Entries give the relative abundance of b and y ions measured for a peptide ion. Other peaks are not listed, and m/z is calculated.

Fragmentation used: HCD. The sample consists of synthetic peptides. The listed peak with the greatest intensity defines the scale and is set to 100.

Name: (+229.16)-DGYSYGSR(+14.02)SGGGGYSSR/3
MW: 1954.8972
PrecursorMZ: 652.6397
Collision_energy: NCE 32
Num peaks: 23
175.119 8 y1
345.197 6 b1
349.183 1 y3
402.219 1 b2
542.760 2 y11²⁺
565.282 6 b3
571.271 2 y12²⁺
608.793 2 b9²⁺
626.289 2 y6
637.304 2 b10²⁺
652.314 100 b4
683.311 3 y7
696.319 2 y14²⁺
722.836 5 b13²⁺
740.332 6 y8
804.368 6 b14²⁺
806.361 10 y16²⁺
815.377 1 b5
827.364 8 y9
847.884 5 b15²⁺
872.399 2 b6
891.400 6 b16²⁺
959.431 3 b7

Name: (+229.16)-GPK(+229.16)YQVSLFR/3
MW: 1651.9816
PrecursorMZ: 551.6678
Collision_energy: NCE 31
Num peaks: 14
175.119 34 y1
287.192 7 b1
322.187 2 y2
371.255 8 b3²⁺
452.786 8 b4²⁺
516.816 20 b5²⁺
522.303 6 y4
566.350 17 b6²⁺
609.866 37 b7²⁺
621.372 6 y5
666.408 45 b8²⁺
683.906 14 y9²⁺
739.942 27 b9²⁺
749.430 100 y6

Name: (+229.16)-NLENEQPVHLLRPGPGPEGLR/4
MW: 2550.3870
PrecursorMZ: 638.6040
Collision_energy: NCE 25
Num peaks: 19
175.119 24 y1
286.164 2 y5²⁺
344.213 20 b1
345.224 20 y3
363.201 8 y7²⁺
440.238 5 y9²⁺
457.297 57 b2
466.937 99 y13³⁺
499.960 8 y14³⁺
518.288 9 y10²⁺
532.311 54 y15³⁺
571.320 6 y5
574.830 57 y11²⁺
574.997 3 y16³⁺
586.340 88 b3
618.011 2 y17³⁺
628.341 6 y6
631.372 100 y12²⁺
645.836 10 b9²⁺

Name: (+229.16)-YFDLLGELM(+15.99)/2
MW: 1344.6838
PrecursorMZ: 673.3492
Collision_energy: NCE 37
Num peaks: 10
166.053 71 y1
279.137 31 y2
393.234 13 b1
540.302 7 b2
655.329 100 b3
768.413 75 b4
881.497 32 b5
938.518 38 b6
1067.561 40 b7
1180.645 2 b8